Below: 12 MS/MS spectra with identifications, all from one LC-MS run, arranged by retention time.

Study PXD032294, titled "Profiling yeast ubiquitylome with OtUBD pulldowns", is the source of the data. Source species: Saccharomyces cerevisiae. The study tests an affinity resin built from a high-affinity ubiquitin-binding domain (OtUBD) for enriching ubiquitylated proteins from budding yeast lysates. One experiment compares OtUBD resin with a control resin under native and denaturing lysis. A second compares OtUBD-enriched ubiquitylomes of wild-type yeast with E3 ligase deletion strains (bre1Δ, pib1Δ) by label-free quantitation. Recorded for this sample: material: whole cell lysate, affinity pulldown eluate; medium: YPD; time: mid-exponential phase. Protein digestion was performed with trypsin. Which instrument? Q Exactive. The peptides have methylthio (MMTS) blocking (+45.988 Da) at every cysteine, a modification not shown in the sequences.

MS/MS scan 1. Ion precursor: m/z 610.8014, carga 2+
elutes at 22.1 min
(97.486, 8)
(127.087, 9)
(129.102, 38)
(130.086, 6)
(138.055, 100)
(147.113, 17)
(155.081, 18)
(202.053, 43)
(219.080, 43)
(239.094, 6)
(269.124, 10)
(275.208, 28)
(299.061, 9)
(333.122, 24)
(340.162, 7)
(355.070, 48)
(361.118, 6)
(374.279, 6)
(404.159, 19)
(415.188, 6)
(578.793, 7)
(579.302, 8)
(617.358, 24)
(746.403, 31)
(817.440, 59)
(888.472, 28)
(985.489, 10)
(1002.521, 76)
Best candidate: AM[Oxidation]NAAENEVKK (almost certain, 99%)
Error: +1.3 ppm; Intensity explained: 64%; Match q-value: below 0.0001; From protein: Sphingolipid C4-hydroxylase SUR2 (SUR2, P38992); Location: 337-347; Taxon: Saccharomyces cerevisiae; Measured neutral mass: 1219.588 Da
Ions assigned: 129.10 = y1-H2O | 130.09 = y1-NH3 | 147.11 = y1 | 155.08 = b2-CH4SO | 219.08 = b2 | 269.12 = b3-CH4SO | 275.21 = y2 | 333.12 = b3 | 340.16 = b4-CH4SO | 374.28 = y3 | 404.16 = b4 | 617.36 = y5 | 746.40 = y6 | 817.44 = y7 | 888.47 = y8 | 985.49 = y9-NH3 | 1002.52 = y9

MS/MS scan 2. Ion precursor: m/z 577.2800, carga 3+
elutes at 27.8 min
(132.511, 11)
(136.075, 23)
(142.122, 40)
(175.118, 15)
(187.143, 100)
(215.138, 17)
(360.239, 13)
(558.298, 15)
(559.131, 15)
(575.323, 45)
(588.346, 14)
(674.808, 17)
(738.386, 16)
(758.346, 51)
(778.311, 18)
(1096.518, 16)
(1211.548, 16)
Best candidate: ITPAHDQNDYNTGKR (highly likely, 90%)
Error: +0.1 ppm; Intensity explained: 64%; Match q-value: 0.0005; From protein: Valine--tRNA ligase, mitochondrial (VAS1, P07806); Location: 437-451; Taxon: Saccharomyces cerevisiae; Measured neutral mass: 1728.818 Da
Ions assigned: 136.08 = immonium Y | 175.12 = y1 | 187.14 = a2 | 215.14 = b2 | 558.30 = y5-NH3 | 575.32 = y5 | 738.39 = y6 | 758.35 = y13++

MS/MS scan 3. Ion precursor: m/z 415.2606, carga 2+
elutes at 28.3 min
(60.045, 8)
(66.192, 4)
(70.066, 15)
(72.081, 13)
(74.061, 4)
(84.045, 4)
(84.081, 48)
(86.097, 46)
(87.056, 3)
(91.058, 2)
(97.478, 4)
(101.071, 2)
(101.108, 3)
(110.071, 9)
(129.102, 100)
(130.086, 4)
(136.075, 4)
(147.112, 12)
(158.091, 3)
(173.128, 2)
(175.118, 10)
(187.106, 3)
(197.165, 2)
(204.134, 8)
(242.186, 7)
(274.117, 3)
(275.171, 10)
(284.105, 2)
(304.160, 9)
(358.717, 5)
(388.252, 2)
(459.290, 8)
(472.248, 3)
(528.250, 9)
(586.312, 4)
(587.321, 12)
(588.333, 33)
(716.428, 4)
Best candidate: LKEAIAGK (almost certain, 99%)
Error: -0.3 ppm; Intensity explained: 70%; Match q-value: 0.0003; From protein: Zinc finger chaperone ZPR1 (ZPR1, P53303); Location: 428-435; Taxon: Saccharomyces cerevisiae; Measured neutral mass: 828.507 Da
Ions assigned: 84.05 = immonium E-H2O | 84.08 = immonium K-NH3 | 86.10 = immonium L/I | 101.11 = immonium K | 129.10 = y1-H2O | 130.09 = y1-NH3 | 147.11 = y1 | 187.11 = y2-NH3 | 204.13 = y2 | 242.19 = b2 | 275.17 = y3 | 358.72 = y7++ | 388.25 = y4 | 459.29 = y5 | 588.33 = y6 | 716.43 = y7

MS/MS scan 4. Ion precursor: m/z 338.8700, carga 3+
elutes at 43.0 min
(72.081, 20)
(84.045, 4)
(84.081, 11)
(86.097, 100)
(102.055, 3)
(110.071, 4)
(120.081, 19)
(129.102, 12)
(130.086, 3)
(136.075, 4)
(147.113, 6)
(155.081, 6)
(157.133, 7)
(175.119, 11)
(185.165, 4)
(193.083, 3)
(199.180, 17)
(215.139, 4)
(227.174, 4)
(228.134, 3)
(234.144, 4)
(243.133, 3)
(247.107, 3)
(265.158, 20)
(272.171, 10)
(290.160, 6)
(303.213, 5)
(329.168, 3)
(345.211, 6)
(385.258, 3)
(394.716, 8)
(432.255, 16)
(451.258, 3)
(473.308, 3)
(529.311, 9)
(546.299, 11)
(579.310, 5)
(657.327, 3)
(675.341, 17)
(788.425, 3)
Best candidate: ILLENEKR (almost certain, 99%)
Error: +1.2 ppm; Intensity explained: 58%; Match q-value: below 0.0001; From protein: Intermembrane lipid transfer protein VPS13 (VPS13, Q07878); Location: 2236-2243; Taxon: Saccharomyces cerevisiae; Measured neutral mass: 1013.588 Da
Ions assigned: 84.05 = immonium E-H2O | 84.08 = immonium K-NH3 | 86.10 = immonium L/I | 102.06 = immonium E | 175.12 = y1 | 199.18 = a2 | 215.14 = LE-CO internal | 227.17 = b2 | 243.13 = LE internal | 303.21 = y2 | 329.17 = y5-H2O++ | 394.72 = y6++ | 432.26 = y3 | 451.26 = y7++ | 546.30 = y4 | 657.33 = y5-H2O | 675.34 = y5 | 788.43 = y6

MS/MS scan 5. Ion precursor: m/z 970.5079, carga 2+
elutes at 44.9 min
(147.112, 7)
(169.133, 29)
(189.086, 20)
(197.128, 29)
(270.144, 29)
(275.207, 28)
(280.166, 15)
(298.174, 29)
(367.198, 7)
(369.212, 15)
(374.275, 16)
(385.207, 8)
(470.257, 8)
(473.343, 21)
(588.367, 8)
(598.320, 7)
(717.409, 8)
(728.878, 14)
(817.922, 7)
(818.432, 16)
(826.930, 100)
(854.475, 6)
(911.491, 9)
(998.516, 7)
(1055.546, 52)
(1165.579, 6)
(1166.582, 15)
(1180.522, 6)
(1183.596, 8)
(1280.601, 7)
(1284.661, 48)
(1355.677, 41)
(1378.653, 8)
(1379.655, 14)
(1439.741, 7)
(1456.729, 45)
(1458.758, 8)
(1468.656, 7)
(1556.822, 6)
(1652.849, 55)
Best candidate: TSVPVTATQGSGHEDVVKK (almost certain, 99%)
Error: +0.1 ppm; Intensity explained: 90%; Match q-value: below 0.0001; From protein: Uncharacterized protein YHR097C (YHR097C, P38809); Location: 328-346; Taxon: Saccharomyces cerevisiae; Measured neutral mass: 1939.001 Da
Ions assigned: 147.11 = y1 | 169.13 = VP-CO internal | 189.09 = b2 | 197.13 = VP internal | 270.14 = b3-H2O | 275.21 = y2 | 280.17 = PVT-H2O internal | 298.17 = PVT internal | 367.20 = b4-H2O | 369.21 = PVTA internal | 374.28 = y3 | 385.21 = b4 | 470.26 = PVTAT internal | 473.34 = y4 | 588.37 = y5 | 598.32 = PVTATQ internal | 717.41 = y6 | 728.88 = y14++ | 817.92 = y16-H2O++ | 826.93 = y16++ | 854.48 = y7 | 911.49 = y8 | 998.52 = y9 | 1055.55 = y10 | 1165.58 = y11-H2O | 1166.58 = y11-NH3 | 1183.60 = y11 | 1284.66 = y12 | 1355.68 = y13 | 1456.73 = y14 | 1652.85 = y16

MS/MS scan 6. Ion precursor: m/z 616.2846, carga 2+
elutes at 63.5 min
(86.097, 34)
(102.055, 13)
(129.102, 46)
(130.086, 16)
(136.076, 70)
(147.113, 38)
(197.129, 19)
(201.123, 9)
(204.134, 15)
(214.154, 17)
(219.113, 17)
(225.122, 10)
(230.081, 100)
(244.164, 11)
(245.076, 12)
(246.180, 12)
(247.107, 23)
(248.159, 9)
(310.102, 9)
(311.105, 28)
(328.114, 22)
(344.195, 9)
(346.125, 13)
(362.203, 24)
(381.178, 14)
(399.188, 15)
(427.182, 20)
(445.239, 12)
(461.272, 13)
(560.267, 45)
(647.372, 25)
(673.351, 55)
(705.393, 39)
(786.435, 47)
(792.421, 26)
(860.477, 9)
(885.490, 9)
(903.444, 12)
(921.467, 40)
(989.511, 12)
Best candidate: YM[Oxidation]ESPFVNTK (almost certain, 99%)
Error: -3.6 ppm; Intensity explained: 41%; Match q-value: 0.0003; From protein: Partitioning protein REP1 (REP1, P03871); Location: 137-146; Taxon: Saccharomyces cerevisiae; Measured neutral mass: 1230.555 Da
Ions assigned: 102.06 = immonium E | 129.10 = y1-H2O | 130.09 = y1-NH3 | 136.08 = immonium Y | 147.11 = y1 | 247.11 = b2-CH4SO | 248.16 = y2 | 311.11 = b2 | 344.20 = y3-H2O | 362.20 = y3 | 461.27 = y4 | 705.39 = y6 | 792.42 = y7 | 921.47 = y8

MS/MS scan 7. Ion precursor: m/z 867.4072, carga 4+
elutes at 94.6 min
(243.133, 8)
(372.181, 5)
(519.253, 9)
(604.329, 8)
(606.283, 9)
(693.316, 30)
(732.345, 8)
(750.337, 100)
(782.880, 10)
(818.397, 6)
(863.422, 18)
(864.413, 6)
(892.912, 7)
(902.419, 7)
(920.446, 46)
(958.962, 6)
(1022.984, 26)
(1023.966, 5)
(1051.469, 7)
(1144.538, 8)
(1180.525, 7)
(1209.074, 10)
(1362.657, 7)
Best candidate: TTDKKPVADRTEDDETIELEEMGIGSSSQER (highly likely, 90%)
Error: -1.6 ppm; Intensity explained: 74%; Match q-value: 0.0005; From protein: Manganese transporter SMF2 (SMF2, P38778); Location: 471-501; Taxon: Saccharomyces cerevisiae; Measured neutral mass: 3465.600 Da
Ions assigned: 243.13 = IE internal | 519.25 = y4 | 606.28 = y5 | 693.32 = y6 | 750.34 = y7 | 863.42 = y8 | 892.91 = b16-H2O++ | 920.45 = y9 | 1022.98 = b18++ | 1180.53 = y11

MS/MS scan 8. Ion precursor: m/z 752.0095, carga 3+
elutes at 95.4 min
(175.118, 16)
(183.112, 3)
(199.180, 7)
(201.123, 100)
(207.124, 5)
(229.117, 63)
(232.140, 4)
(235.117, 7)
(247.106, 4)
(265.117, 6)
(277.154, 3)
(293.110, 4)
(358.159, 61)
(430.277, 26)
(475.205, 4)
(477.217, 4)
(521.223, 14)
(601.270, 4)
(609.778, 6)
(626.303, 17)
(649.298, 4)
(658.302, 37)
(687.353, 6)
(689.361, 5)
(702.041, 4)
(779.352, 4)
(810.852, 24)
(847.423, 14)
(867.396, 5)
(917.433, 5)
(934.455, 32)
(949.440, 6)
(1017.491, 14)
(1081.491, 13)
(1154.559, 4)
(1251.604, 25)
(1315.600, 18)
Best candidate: DLEYISSMPHM[Oxidation]SGTSGDAAIR (almost certain, 99%)
Error: +1.1 ppm; Intensity explained: 91%; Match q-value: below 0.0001; From protein: Uncharacterized protein TRE1 (TRE1, Q08919); Location: 164-184; Taxon: Saccharomyces cerevisiae; Measured neutral mass: 2253.007 Da
Ions assigned: 175.12 = y1 | 201.12 = a2 | 207.12 = PH-CO internal | 229.12 = b2 | 235.12 = PH internal | 265.12 = EY-CO internal | 277.15 = YI internal | 293.11 = EY internal | 358.16 = b3 | 430.28 = y4 | 521.22 = b4 | 601.27 = y12-NH3++ | 609.78 = y12++ | 626.30 = y13-CH4SO++ | 649.30 = y13-H2O++ | 658.30 = y13++ | 689.36 = y7 | 810.85 = y16++ | 847.42 = y9 | 867.40 = y17++ | 917.43 = y10-NH3 | 934.46 = y10 | 1017.49 = y11-CH4SO | 1081.49 = y11 | 1251.60 = y13-CH4SO | 1315.60 = y13

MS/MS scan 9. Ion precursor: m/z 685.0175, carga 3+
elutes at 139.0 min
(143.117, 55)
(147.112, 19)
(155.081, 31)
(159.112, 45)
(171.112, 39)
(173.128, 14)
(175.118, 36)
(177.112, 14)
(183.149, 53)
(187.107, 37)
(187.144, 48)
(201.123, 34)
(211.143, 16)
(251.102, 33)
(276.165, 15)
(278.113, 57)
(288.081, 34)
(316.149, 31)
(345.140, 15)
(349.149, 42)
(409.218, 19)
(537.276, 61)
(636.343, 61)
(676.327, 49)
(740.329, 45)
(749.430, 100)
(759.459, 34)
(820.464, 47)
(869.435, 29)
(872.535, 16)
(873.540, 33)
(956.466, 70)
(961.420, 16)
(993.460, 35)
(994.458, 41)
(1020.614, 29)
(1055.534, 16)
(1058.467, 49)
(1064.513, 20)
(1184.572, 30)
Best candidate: GLDTQFLQDNTALVQAYR (highly likely, 90%)
Error: +1.5 ppm; Intensity explained: 29%; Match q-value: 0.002; From protein: Pre-mRNA-processing factor 39 (PRP39, P39682); Location: 21-38; Taxon: Saccharomyces cerevisiae; Measured neutral mass: 2052.031 Da
Ions assigned: 143.12 = a2 | 171.11 = b2 | 175.12 = y1 | 345.14 = DTQ internal | 409.22 = y3 | 537.28 = y4 | 636.34 = y5 | 749.43 = y6 | 820.46 = y7

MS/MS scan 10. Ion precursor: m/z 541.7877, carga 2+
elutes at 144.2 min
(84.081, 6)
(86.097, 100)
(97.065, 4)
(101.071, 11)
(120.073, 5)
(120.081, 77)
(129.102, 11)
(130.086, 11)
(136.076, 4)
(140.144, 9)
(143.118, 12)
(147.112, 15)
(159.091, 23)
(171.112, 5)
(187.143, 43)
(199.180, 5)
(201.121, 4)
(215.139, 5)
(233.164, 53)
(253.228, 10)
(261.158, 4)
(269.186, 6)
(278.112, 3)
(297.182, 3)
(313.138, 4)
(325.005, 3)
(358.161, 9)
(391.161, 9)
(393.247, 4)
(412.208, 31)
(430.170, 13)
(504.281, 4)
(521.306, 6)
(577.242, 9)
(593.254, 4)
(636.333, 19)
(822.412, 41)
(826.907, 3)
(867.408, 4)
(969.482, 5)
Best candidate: LFWDQFVK (almost certain, 99%)
Error: +1.1 ppm; Intensity explained: 70%; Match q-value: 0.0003; From protein: Oxalate--CoA ligase (PCS60, P38137); Location: 269-276; Taxon: Saccharomyces cerevisiae; Measured neutral mass: 1081.561 Da
Ions assigned: 84.08 = immonium K-NH3 | 86.10 = immonium L/I | 101.07 = immonium Q | 120.08 = immonium F | 129.10 = y1-H2O | 130.09 = y1-NH3 | 147.11 = y1 | 159.09 = immonium W | 233.16 = a2 | 261.16 = b2 | 391.16 = DQF internal | 393.25 = y3 | 430.17 = WDQ internal | 504.28 = y4-NH3 | 521.31 = y4 | 577.24 = FWDQ internal | 636.33 = y5 | 822.41 = y6 | 969.48 = y7

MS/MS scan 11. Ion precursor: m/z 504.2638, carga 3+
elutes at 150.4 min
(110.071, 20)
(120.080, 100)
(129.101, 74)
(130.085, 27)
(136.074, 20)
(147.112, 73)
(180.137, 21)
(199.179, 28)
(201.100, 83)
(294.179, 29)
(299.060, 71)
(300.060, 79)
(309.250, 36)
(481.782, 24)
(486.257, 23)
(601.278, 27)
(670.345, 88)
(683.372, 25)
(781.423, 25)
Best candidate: KEDIDQVFELFK (highly likely, 90%)
Error: -1.3 ppm; Intensity explained: 43%; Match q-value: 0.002; From protein: Glycylpeptide N-tetradecanoyltransferase (NMT1, P14743); Location: 266-277; Taxon: Saccharomyces cerevisiae; Measured neutral mass: 1509.770 Da
Ions assigned: 120.08 = immonium F | 129.10 = y1-H2O | 130.09 = y1-NH3 | 147.11 = y1 | 294.18 = y2 | 486.26 = b4 | 601.28 = b5 | 683.37 = y5

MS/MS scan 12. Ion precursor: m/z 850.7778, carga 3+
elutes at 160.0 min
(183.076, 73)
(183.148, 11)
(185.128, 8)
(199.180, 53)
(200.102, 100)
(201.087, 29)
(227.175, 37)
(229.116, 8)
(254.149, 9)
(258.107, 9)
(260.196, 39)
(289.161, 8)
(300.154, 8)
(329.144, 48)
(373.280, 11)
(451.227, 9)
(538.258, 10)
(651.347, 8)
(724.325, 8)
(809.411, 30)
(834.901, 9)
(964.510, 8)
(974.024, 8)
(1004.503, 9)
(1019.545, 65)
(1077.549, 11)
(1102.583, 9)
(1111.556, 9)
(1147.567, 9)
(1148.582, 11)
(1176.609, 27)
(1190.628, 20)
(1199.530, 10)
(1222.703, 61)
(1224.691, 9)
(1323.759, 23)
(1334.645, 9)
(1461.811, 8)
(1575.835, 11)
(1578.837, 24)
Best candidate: AQEYIDAALDHTPTLVEFYILK (highly likely, 90%)
Error: +2.4 ppm; Intensity explained: 58%; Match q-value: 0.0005; From protein: N-terminal acetyltransferase A complex subunit NAT1 (NAT1, P12945); Location: 403-424; Taxon: Saccharomyces cerevisiae; Measured neutral mass: 2549.312 Da
Ions assigned: 183.08 = b2-NH3 | 185.13 = AL internal | 199.18 = IL-CO internal | 200.10 = b2 | 227.18 = IL internal | 229.12 = ID internal | 258.11 = QE internal | 260.20 = y2 | 300.15 = IDA internal | 329.14 = b3 | 373.28 = y3 | 964.51 = y17-H2O++ | 1102.58 = y19-H2O++ | 1222.70 = y10 | 1323.76 = y11 | 1575.84 = y13